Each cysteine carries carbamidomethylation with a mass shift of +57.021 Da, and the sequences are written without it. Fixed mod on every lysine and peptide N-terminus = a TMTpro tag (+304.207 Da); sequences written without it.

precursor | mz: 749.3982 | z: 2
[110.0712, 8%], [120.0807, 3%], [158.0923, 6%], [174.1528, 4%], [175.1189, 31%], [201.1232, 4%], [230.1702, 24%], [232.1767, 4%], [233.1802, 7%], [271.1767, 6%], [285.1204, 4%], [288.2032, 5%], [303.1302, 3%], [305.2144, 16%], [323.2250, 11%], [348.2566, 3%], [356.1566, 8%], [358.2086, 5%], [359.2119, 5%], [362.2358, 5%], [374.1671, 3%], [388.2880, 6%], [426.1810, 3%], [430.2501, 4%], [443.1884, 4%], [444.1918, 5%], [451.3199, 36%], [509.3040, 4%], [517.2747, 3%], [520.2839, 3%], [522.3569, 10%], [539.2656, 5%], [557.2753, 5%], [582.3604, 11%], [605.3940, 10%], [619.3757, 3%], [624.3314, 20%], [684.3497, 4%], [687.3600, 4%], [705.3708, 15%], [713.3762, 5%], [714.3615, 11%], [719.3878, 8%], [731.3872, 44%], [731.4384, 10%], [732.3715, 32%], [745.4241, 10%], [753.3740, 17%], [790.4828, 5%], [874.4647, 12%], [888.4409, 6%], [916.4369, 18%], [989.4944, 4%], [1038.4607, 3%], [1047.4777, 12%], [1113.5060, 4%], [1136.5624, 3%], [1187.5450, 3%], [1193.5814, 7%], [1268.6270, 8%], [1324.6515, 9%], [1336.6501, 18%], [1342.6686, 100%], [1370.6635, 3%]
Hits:
#1 GFDEYMK (about even)
#2 GFEDYMK (less likely)
These differ by one swap of neighbours.
Precursor neutral mass: 1496.782 Da
Fragment matches, assuming the first: 120.08 imm. F, 305.21 whole tag, 362.24 b1, 451.32 y1, 509.30 b2, 582.36 y2, 624.33 b3, 745.42 y3, 753.37 b4, 874.46 y4, 888.44 a5, 916.44 b5, 989.49 y5, 1047.48 b6, 1136.56 y6

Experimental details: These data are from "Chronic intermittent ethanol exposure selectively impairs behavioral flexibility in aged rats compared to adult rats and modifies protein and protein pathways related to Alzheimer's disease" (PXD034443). The sample material stems from Rattus norvegicus. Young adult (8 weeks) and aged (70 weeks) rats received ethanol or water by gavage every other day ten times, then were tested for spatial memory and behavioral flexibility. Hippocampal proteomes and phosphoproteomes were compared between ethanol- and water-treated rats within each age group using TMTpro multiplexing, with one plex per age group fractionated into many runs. Experimental condition: material: hippocampus; time: aged (70 weeks old at start); tmt mix: ethanol gavage and water gavage rats; fraction: 2. Proteins were subjected to digestion with trypsin. The mass spectrometer was Q Exactive HF.